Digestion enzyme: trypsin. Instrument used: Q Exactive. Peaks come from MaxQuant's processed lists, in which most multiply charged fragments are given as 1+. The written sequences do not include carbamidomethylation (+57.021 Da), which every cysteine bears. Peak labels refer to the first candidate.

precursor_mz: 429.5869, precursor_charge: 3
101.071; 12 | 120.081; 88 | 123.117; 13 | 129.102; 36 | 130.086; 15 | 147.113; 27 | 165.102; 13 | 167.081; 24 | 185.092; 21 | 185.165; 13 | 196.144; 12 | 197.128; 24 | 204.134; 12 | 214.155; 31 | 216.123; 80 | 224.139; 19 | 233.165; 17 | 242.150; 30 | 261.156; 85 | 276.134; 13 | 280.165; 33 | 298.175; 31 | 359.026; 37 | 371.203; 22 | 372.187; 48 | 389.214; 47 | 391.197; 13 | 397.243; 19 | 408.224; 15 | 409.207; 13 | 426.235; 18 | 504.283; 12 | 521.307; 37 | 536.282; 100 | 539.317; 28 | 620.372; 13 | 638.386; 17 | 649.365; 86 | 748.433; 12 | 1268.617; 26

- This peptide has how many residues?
  12 amino acid residues.

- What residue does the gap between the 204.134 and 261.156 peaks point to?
  The residue mass of glycine (G) is 57.021, which matches the gap of 57.022.

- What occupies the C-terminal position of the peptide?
  Lysine, i.e. K.

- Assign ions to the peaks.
  147.113: y1 +K
204.134: y2 +G
261.156: y3 +G
389.214: y4 +Q
536.282: y5 +F
649.365: y6 +L
748.433: y7 +V
242.150: b2 +QL
426.235: b4 +PS
539.317: b5 +L
638.386: b6 +V
129.102: y1-H2O
130.086: y1-NH3
371.203: y4-H2O
372.187: y4-NH3
224.139: b2-H2O
408.224: b4-H2O
409.207: b4-NH3
521.307: b5-H2O
620.372: b6-H2O
101.071: a1
214.155: a2
167.081: int. PS-H2O
185.092: int. PS
276.134: int. FQ
280.165: int. LPS-H2O
298.175: int. LPS
397.243: int. PSLV
120.081: imm(F)

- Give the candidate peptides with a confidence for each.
  #1 QLPSLVLFQGGK, very strong, 99%

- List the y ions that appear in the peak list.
  y1, y2, y3, y4, y5, y6 and y7.

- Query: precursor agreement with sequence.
  The mass error is -0.4 ppm, as the calculated m/z is 429.5871.

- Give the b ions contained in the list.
  b2, b4, b5 and b6.

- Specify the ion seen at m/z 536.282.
  The ion y5 accounts for m/z 536.282: the last 5 residues (FQGGK), charge 1+.